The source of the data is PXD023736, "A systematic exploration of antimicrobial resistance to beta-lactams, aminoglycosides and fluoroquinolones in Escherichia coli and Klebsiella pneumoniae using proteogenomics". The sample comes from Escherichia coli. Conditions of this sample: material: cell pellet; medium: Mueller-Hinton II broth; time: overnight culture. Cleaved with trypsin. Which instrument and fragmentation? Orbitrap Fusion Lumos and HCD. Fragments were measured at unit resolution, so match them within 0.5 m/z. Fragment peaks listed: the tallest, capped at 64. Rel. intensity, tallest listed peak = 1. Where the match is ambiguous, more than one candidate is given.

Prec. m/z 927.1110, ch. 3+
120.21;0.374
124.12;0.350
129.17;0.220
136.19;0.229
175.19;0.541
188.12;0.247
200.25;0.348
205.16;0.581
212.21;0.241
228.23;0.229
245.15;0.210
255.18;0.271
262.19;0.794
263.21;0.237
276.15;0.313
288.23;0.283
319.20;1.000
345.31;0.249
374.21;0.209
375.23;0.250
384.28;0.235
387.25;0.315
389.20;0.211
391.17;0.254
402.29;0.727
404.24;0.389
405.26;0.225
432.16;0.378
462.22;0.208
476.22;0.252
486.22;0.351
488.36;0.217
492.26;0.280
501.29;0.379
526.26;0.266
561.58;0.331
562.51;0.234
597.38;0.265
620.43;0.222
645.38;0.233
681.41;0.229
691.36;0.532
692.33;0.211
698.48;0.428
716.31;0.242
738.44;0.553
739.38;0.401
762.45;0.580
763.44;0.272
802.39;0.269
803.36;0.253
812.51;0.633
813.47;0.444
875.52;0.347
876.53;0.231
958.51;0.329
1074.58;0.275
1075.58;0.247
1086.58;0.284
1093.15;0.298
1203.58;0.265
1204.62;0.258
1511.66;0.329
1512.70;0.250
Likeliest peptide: GM[+15.9949]NLVGYDAM[+15.9949]AIGNHEFDNPLTVLR
Assignment confidence: confident
Modifications: oxidation on M2 and oxidation on M10 | Chemical formula: C120H187N33O39S2 | Monoisotopic mass: 2778.3105 Da | Precursor error: +0.2 ppm | Bond coverage: 12 of 24 | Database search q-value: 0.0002 | Source protein: Protein UshA (ushA, P07024) | Position in protein: 103-127 | Organism: Escherichia coli | Order taken from the database: G1-M2, V5-I12, G13-H15, F17-D18, P20-L21
Peak annotations:
120.21;0.374 immonium F
124.12;0.350 n/a
129.17;0.220 n/a
136.19;0.229 immonium Y
175.19;0.541 y1
188.12;0.247 n/a
200.25;0.348 n/a
205.16;0.581 b2
212.21;0.241 n/a
228.23;0.229 n/a
245.15;0.210 n/a
255.18;0.271 n/a
262.19;0.794 n/a
263.21;0.237 n/a
276.15;0.313 n/a
288.23;0.283 y2
319.20;1.000 b3
345.31;0.249 n/a
374.21;0.209 n/a
375.23;0.250 n/a
384.28;0.235 n/a
387.25;0.315 y3
389.20;0.211 n/a
391.17;0.254 n/a
402.29;0.727 n/a
404.24;0.389 n/a
405.26;0.225 n/a
432.16;0.378 b4
462.22;0.208 n/a
476.22;0.252 n/a
486.22;0.351 n/a
488.36;0.217 y4
492.26;0.280 n/a
501.29;0.379 n/a
526.26;0.266 n/a
561.58;0.331 n/a
562.51;0.234 n/a
597.38;0.265 n/a
620.43;0.222 n/a
645.38;0.233 n/a
681.41;0.229 y6-NH3
691.36;0.532 n/a
692.33;0.211 n/a
698.48;0.428 y6
716.31;0.242 n/a
738.44;0.553 n/a
739.38;0.401 n/a
762.45;0.580 n/a
763.44;0.272 n/a
802.39;0.269 n/a
803.36;0.253 n/a
812.51;0.633 y7
813.47;0.444 n/a
875.52;0.347 n/a
876.53;0.231 n/a
958.51;0.329 n/a
1074.58;0.275 y9
1075.58;0.247 n/a
1086.58;0.284 n/a
1093.15;0.298 n/a
1203.58;0.265 y10
1204.62;0.258 n/a
1511.66;0.329 y13
1512.70;0.250 y13 13C